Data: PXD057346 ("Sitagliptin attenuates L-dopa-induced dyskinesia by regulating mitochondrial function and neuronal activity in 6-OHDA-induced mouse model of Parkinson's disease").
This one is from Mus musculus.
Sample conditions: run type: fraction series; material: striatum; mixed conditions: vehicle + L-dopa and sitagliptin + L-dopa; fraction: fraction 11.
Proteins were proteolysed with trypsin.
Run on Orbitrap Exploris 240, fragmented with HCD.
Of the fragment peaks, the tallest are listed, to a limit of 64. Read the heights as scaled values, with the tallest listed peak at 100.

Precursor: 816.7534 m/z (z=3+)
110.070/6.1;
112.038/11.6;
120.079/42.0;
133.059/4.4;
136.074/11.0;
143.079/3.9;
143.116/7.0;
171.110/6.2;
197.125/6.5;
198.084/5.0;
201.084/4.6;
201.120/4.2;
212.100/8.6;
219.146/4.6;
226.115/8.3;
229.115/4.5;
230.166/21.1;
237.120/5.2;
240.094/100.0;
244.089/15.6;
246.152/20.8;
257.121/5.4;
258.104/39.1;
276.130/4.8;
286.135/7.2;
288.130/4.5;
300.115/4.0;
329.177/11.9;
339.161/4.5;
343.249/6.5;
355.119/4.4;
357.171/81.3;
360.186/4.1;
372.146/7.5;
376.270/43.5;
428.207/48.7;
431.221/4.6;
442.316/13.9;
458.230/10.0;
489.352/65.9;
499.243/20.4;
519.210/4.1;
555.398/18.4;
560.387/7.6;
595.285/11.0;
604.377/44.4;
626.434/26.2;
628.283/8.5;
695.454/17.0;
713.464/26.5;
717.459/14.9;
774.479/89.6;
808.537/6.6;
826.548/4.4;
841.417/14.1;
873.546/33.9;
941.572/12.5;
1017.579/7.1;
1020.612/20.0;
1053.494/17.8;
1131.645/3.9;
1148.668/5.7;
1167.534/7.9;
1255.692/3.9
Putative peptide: [Acetyl]-SQVAAESTAGLDQQFVGLDLK[TMT6plex] - 99%
Modified residues: acetylation on the N-terminus and a TMT 6/10/11-plex tag on K21
Formula: C104[13C]4H175N26[15N]O37
Calculated mass: 2447.2747 Da
Mass error: -14.8 ppm
Explained intensity: 70%
Backbone bonds with an ion: 13 of 20
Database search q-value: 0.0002
Protein's organism: Mus musculus
Observed mass: 2447.238 Da
Order not shown by the fragments: S1-Q2, S7-Q13
Annotation:
110.070/6.1 [?];
112.038/11.6 [?];
120.079/42.0 [F immonium];
133.059/4.4 [?];
136.074/11.0 [?];
143.079/3.9 [internal AA];
143.116/7.0 [internal VA-28];
171.110/6.2 [internal VA];
197.125/6.5 [?];
198.084/5.0 [?];
201.084/4.6 [internal AE];
201.120/4.2 [internal LD-28];
212.100/8.6 [?];
219.146/4.6 [?];
226.115/8.3 [?];
229.115/4.5 [internal LD];
230.166/21.1 [tag ion];
237.120/5.2 [?];
240.094/100.0 [b2-18];
244.089/15.6 [internal DQ];
246.152/20.8 [?];
257.121/5.4 [internal QQ];
258.104/39.1 [b2];
276.130/4.8 [internal QF];
286.135/7.2 [internal GLD];
288.130/4.5 [?];
300.115/4.0 [?];
329.177/11.9 [a3];
339.161/4.5 [b3-18];
343.249/6.5 [?];
355.119/4.4 [?];
357.171/81.3 [b3];
360.186/4.1 [?];
372.146/7.5 [internal DQQ];
376.270/43.5 [y1];
428.207/48.7 [b4];
431.221/4.6 [?];
442.316/13.9 [?];
458.230/10.0 [?];
489.352/65.9 [y2];
499.243/20.4 [b5];
519.210/4.1 [internal DQQF];
555.398/18.4 [?];
560.387/7.6 [?];
595.285/11.0 [?];
604.377/44.4 [y3];
626.434/26.2 [?];
628.283/8.5 [b6];
695.454/17.0 [?];
713.464/26.5 [?];
717.459/14.9 [y4];
774.479/89.6 [y5];
808.537/6.6 [?];
826.548/4.4 [?];
841.417/14.1 [?];
873.546/33.9 [y6];
941.572/12.5 [?];
1017.579/7.1 [?];
1020.612/20.0 [y7];
1053.494/17.8 [?];
1131.645/3.9 [y8-17];
1148.668/5.7 [y8];
1167.534/7.9 [?];
1255.692/3.9 [?]